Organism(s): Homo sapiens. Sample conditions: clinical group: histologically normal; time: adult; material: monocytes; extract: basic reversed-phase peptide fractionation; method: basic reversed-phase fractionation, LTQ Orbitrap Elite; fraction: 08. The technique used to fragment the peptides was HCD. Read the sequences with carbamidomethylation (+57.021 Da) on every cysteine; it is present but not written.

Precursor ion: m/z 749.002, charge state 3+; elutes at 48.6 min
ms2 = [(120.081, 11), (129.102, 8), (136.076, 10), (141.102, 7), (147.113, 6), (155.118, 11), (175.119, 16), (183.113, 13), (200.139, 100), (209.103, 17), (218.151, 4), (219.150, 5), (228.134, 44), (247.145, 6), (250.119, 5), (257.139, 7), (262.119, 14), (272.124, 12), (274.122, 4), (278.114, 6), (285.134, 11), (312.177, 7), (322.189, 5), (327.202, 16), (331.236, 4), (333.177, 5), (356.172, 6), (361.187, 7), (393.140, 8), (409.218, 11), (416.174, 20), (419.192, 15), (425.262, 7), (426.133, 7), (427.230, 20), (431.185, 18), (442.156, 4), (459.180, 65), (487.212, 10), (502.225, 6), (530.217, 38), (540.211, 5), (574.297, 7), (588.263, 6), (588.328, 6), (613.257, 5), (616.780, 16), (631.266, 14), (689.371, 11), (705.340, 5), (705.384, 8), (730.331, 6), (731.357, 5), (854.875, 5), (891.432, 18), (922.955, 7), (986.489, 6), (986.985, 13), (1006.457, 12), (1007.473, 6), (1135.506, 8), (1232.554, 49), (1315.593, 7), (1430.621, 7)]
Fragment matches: 175.119 = y1 | 312.177 = y2 | 425.262 = y3 | 588.328 = y4 | 689.371 = y5 | 891.432 = y7 | 1006.457 = y8 | 1135.506 = y9 | 1232.554 = y10 | 616.780 = y10(2+) | 228.134 = b2 | 327.202 = b3 | 1315.593 = y11-CH4SO | 1430.621 = y12-CH4SO | 200.139 = a2 | 361.187 = int VFN | 393.140 = int NYD | 426.133 = int YDM(ox) | 540.211 = int FNYD | 120.081 = immonium F | 136.076 = immonium Y
Peptide call: NIVFNYDM(ox)PEDSDTYLHR
Chance of being right: 0.99
Modified residues: oxidation on M8
Chemical formula: C98H141N25O34S
Monoisotopic mass: 2243.9793 Da
Share of listed intensity explained: 45%
Cleavages seen: 11 of 17
Source protein: ATP-dependent RNA helicase DDX39A (DDX39A, O00148)
Measured neutral mass: 2243.984 Da